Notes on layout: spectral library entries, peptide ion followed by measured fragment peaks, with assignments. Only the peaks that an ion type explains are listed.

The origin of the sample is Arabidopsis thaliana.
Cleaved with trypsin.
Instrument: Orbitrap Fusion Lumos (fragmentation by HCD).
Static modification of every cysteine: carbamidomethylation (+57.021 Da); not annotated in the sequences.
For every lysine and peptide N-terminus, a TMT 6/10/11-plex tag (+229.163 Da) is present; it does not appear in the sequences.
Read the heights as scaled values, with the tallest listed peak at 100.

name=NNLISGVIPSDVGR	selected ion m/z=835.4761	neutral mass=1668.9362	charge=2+
112.087 2 = imm R-NH3
157.108 2 = y1-H2O
158.092 3 = y1-NH3
175.119 18 = y1
215.114 5 = y2-NH3
230.170 29 = intact tag
232.141 4 = y2
244.129 2 = SGV internal
282.110 2 = PSD-H2O internal
300.119 12 = PSD internal
314.182 4 = y3-NH3
316.219 4 = a1
331.209 100 = y3
344.214 20 = b1
399.189 8 = PSDV internal
429.207 2 = y4-NH3
430.262 7 = a2
446.236 3 = y4
458.257 33 = b2
543.346 22 = a3
571.341 52 = b3
613.295 15 = y6-NH3
630.322 30 = y6
656.432 10 = a4
684.426 40 = b4
743.405 11 = y7
771.458 16 = b5
810.469 2 = b6-H2O
826.470 17 = parent-H2O²⁺
826.965 55 = parent-NH3²⁺
828.480 22 = b6
842.475 5 = y8
899.497 18 = y9
910.520 4 = b7-NH3
927.548 54 = b7
986.528 63 = y10
1012.638 5 = a8
1023.605 5 = b8-NH3
1040.632 49 = b8
1099.612 33 = y11
1212.699 12 = y12
1309.712 3 = y13-NH3
1322.717 4 = b11-NH3
1326.738 18 = y13
1339.743 25 = b11
1438.815 2 = b12
Probability correct: 99%

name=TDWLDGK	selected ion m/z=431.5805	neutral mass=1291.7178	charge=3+
159.092 12 = imm W
229.119 2 = LD internal
230.171 20 = intact tag
303.224 2 = a1
331.219 12 = b1
376.277 12 = y1
418.251 1 = a2
428.235 1 = b2-H2O
433.298 46 = y2
446.246 100 = b2
530.315 9 = y3-H2O
548.325 59 = y3
604.330 18 = a3
632.325 40 = b3
643.399 1 = y4-H2O
661.411 2 = y4
717.414 1 = a4
745.410 2 = b4
Probability correct: 99%

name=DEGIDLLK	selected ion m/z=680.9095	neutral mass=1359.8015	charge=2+
230.170 96 = intact tag
345.197 23 = b1
376.276 100 = y1
446.243 6 = a2
474.240 24 = b2
489.361 46 = y2
531.260 7 = b3
602.444 43 = y3
616.353 11 = a4
644.346 13 = b4
671.903 14 = parent-H2O²⁺
717.468 26 = y4
759.373 43 = b5
872.458 16 = b6
887.575 18 = y6
985.536 13 = b7
1016.616 20 = y7
Probability correct: 99%

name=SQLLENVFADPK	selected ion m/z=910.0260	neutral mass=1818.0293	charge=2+
120.081 2 = imm F
230.170 30 = intact tag
244.093 1 = EN internal
289.208 2 = a1
317.203 7 = b1
376.277 10 = y1
417.267 3 = a2
427.253 1 = b2-H2O
445.262 14 = b2
473.329 100 = y2
530.351 7 = a3
558.346 16 = b3
588.356 3 = y3
643.436 2 = a4
659.392 2 = y4
671.430 12 = b4
772.478 2 = a5
800.473 12 = b5
806.463 3 = y5
886.521 3 = a6
897.493 1 = b6-NH3
901.514 2 = parent-NH3²⁺
902.013 2 = parent-NH3²⁺ 13C
905.533 1 = y6
914.516 15 = b6
985.589 3 = a7
1013.584 10 = b7
1019.573 1 = y7
1020.573 1 = y7 13C
1143.625 1 = b8-NH3
1148.617 1 = y8
1160.652 4 = b8
1231.689 3 = b9
1329.698 3 = b10-NH3
1346.716 15 = b10
Probability correct: 99%

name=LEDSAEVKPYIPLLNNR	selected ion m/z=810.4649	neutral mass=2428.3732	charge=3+
136.076 40 = imm Y
158.092 5 = y1-NH3
175.119 11 = y1
183.149 5 = IP-CO internal
211.144 11 = IP internal
230.170 68 = intact tag
261.124 5 = PY internal
272.135 7 = y2-NH3
289.162 17 = y2
315.259 14 = a1
343.254 13 = b1
386.179 9 = y3-NH3
403.205 5 = y3
472.297 11 = b2
516.288 6 = y4
587.325 45 = b3
665.885 77 = b8²⁺
674.357 9 = b4
709.400 13 = y6-NH3
726.426 58 = y6
728.945 15 = y10²⁺
745.394 11 = b5
778.480 18 = y11²⁺
795.945 46 = b10²⁺
804.464 13 = parent-H2O³⁺
804.796 21 = parent-NH3³⁺
822.490 11 = y7-NH3
839.513 8 = y7
843.004 7 = y12²⁺
846.439 6 = a6
852.486 46 = b11²⁺
874.436 39 = b6
922.036 27 = y14²⁺
957.557 6 = b13²⁺
958.055 11 = b13²⁺ 13C
973.507 20 = b7
979.550 11 = y15²⁺
1002.572 10 = y8
1044.068 15 = y16²⁺
1099.625 100 = y9
Probability correct: 99%